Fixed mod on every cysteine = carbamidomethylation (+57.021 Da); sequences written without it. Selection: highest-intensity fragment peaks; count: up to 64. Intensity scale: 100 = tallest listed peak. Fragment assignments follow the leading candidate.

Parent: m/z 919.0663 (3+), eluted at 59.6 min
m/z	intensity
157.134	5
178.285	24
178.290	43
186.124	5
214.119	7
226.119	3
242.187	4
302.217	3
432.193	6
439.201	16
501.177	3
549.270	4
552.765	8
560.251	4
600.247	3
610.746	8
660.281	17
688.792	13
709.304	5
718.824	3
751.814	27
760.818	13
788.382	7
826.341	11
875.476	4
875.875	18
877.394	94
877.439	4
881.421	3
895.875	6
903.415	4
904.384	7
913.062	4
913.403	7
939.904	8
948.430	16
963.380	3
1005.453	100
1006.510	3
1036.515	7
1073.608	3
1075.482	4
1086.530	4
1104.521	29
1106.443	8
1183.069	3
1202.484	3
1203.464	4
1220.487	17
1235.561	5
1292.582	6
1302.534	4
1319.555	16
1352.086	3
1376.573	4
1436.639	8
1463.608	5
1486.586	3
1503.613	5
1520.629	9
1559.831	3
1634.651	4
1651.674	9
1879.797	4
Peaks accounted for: 549.27: y5, 709.30: y6 +C, 877.39: y8 +PA, 439.20: y8^2, 948.43: y9 +A, 1005.45: y10 +G, 1104.52: y11 +V, 552.77: y11^2, 1235.56: y12 +M, 1292.58: y13 +G, 1436.64: y15 +GS, 718.82: y15^2, 214.12: b2 +NV, 963.38: b9, 1106.44: b10 +E[Methyl], 1220.49: b11 +N, 1319.56: b12 +V, 1376.57: b13 +G, 1463.61: b14 +S, 1520.63: b15 +G, 1651.67: b16 +M, 1202.48: b11-H2O, 1203.46: b11-NH3, 1302.53: b12-NH3, 1503.61: b15-NH3, 1634.65: b16-NH3, 186.12: a2, 913.06: p-H2O^3, 226.12: int. GAP, 501.18: int. PACGD, 600.25: int. PACGDV, 913.40: p-H2O^3 isotope
Peptide: NVGSFDNNDE[Methyl]NVGSGMVGAPACGDVMK - 80%
Measured neutral mass: 2754.177 Da

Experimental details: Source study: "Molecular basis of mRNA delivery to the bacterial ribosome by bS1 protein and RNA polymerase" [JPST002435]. This one is from Escherichia coli. Conditions of this sample: fraction: peptide SEC fraction 8. The protein sample was treated with trypsin for digestion. Precursors were fragmented using HCD; instrument: Orbitrap Fusion Lumos.